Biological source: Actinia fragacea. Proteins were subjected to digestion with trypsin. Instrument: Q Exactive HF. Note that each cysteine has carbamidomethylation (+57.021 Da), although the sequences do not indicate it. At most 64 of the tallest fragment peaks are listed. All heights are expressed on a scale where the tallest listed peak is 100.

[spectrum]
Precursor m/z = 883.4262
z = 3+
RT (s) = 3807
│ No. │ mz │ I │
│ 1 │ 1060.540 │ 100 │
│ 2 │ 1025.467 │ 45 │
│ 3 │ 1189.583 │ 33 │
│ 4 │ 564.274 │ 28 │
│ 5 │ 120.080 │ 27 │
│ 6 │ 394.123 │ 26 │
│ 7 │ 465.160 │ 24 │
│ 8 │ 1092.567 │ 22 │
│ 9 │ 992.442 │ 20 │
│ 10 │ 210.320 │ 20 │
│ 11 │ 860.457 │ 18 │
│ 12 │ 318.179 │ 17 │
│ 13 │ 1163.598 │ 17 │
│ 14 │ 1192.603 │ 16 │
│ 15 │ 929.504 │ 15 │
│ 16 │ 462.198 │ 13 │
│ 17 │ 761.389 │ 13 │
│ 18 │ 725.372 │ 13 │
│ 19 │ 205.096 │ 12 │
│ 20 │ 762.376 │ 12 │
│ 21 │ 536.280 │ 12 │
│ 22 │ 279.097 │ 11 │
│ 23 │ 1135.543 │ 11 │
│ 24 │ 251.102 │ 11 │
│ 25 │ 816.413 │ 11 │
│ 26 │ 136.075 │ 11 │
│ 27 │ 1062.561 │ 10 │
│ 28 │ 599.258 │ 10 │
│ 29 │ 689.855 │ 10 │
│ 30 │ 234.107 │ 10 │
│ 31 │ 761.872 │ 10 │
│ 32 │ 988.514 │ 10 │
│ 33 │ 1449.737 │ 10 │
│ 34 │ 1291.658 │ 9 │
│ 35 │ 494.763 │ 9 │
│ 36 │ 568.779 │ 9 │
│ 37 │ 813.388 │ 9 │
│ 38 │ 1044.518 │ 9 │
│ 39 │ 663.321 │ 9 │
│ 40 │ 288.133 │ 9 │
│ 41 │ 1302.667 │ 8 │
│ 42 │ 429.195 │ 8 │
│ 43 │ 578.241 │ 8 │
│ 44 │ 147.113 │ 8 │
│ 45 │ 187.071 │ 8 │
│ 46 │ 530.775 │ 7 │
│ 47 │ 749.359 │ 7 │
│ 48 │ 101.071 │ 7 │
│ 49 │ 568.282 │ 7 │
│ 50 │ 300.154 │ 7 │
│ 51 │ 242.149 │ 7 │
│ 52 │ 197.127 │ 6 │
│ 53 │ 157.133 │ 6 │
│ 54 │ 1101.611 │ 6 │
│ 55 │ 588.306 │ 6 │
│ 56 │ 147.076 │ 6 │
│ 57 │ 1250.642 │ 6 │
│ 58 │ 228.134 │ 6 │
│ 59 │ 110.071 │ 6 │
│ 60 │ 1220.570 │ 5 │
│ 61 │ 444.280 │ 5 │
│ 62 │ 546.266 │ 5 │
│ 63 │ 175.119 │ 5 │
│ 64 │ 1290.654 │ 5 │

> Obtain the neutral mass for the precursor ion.
Taking the proton mass 1.00728 off the m/z and then multiplying by 3 gives 2647.257 Da.

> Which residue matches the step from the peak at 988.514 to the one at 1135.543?
Between the peaks lies a gap of 147.029, matching methionine (M) with oxidation, for which the residue mass is 147.035.

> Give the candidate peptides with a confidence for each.
ADLPQHVVQM[Oxidation]LNNFPDTLHPMSQ
Estimated probability: 0.99

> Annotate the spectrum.
imm Q 101.07, imm H 110.07, imm F 120.08, y1 147.08, b2 187.07, y2 234.11, b3 300.15, y4 462.20, b9^2+ 494.76, internal PDTLH 564.27, b10^2+ 568.28, b10^2+ 13C 568.78, y5 599.26, b7 761.39, y7 813.39, b8 860.46, b9 988.51, y9 1025.47, b10 1135.54

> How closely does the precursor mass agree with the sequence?
Compared with the calculated m/z (883.4247), the error amounts to +1.7 ppm.

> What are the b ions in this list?
b2, b3, b7, b8, b9 and b10.